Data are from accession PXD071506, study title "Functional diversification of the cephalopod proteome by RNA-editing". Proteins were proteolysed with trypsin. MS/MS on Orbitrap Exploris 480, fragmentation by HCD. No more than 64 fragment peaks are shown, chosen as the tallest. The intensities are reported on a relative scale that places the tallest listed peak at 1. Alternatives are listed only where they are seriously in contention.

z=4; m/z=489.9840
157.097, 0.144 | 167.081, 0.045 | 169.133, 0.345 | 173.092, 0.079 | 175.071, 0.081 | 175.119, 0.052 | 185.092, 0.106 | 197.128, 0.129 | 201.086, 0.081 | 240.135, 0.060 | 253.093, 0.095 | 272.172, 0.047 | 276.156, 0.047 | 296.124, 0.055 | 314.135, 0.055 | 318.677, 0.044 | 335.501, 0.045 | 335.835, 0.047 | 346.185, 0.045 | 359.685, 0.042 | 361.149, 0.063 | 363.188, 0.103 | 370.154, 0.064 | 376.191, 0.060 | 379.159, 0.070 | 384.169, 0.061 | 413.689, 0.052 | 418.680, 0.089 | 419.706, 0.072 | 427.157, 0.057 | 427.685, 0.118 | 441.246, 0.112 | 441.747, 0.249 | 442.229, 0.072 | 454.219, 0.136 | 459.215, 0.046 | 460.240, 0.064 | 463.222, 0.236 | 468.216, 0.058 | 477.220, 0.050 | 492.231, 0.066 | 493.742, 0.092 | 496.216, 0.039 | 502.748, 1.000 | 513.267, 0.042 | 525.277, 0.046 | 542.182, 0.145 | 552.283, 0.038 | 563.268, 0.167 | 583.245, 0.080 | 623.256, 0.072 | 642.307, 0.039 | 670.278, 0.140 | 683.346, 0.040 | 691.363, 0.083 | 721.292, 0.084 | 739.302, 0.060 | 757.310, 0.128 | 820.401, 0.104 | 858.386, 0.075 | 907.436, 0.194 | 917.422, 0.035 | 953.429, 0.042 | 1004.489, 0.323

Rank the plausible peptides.
SSDHDKSPVPSEKAESEK (0.99)

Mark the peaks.
y2+ 276.16, y3+ 363.19, y4+ 492.23, y5+ 563.27, y6+ 691.36, y6++ 346.19, y7+ 820.40, y8+ 907.44, y8++ 454.22, y9+ 1004.49, y9++ 502.75, y9+++ 335.50, y10++ 552.28, b2+ 175.07, b4+ 427.16, b5+ 542.18, b6+ 670.28, b7+ 757.31, b7++ 379.16, b8++ 427.69, b9+ 953.43, b9++ 477.22, y3-H2O++ 173.09, y9-H2O++ 493.74, b7-H2O+ 739.30, b7-H2O++ 370.15, b8-H2O++ 418.68, b9-H2O++ 468.22, internal-SP-CO 157.10, internal-SP-H2O 167.08, internal-PV-CO 169.13, internal-SP 185.09, internal-PV 197.13, internal-AE 201.09, internal-DH 253.09, internal-PSE-H2O 296.12, internal-PSE 314.14, internal-PSEK 442.23, internal-DHDK 496.22, internal-PSEKA 513.27, internal-PSEKAE 642.31, y9+++ iso1 335.84

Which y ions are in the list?
y2, y3, y4, y5, y6, y7, y8, y9 and y10.

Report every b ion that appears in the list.
b2, b4, b5, b6, b7, b8 and b9.

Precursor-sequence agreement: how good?
The error is -0.2 ppm, given a calculated m/z of 489.9841.

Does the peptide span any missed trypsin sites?
Yes: after K6 and K13 (2 in all).